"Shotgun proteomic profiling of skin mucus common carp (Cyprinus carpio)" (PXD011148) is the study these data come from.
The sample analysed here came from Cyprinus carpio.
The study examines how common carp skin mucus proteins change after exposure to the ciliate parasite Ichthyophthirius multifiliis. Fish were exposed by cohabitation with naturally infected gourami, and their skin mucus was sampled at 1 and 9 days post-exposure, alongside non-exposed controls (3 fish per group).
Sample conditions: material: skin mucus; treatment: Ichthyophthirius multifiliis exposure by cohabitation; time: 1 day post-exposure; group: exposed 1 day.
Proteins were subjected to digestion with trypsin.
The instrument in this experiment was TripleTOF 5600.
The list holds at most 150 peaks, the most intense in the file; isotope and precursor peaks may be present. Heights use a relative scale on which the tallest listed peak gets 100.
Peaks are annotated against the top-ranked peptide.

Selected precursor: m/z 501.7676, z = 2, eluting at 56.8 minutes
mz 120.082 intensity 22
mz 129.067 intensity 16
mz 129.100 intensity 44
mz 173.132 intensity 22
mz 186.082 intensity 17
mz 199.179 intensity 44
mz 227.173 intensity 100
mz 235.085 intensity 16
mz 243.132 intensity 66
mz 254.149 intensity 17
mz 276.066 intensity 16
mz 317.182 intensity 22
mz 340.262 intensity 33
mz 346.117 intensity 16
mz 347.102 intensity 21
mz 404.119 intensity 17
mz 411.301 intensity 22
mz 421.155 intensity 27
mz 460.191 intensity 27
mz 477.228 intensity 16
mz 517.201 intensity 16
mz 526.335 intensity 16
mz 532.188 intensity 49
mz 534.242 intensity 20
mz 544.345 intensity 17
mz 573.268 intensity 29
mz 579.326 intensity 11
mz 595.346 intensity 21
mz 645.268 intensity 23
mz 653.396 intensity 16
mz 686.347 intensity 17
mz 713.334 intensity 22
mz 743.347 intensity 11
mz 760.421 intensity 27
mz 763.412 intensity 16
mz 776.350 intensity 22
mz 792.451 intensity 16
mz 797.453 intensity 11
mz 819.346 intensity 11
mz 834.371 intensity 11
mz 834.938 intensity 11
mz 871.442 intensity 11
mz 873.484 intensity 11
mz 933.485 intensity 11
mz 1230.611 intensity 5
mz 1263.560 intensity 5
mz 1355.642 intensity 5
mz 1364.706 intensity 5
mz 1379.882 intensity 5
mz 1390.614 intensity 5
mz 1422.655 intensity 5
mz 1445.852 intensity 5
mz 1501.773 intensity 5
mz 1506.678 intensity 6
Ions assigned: 199.179 (a2), 227.173 (b2), 243.132 (y2-17), 317.182 (y3), 340.262 (b3), 346.117 (int C[Carbamidomethyl]GQ), 347.102 (int ADC[Carbamidomethyl]), 411.301 (b4), 460.191 (y4-17), 645.268 (y6-18), 686.347 (b6), 776.350 (y7), 871.442 (b8)
Possible sequences:
  ILIADC[Carbamidomethyl]GQL	confident, 98%
PTMs: carbamidomethylation on C6
Theoretical neutral mass: 1001.5216 Da
Matched intensity: 40%
Bonds covered: 5 of 8
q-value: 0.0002
Observed mass: 1001.521 Da
Order taken from the database: D5-C6, G7-Q8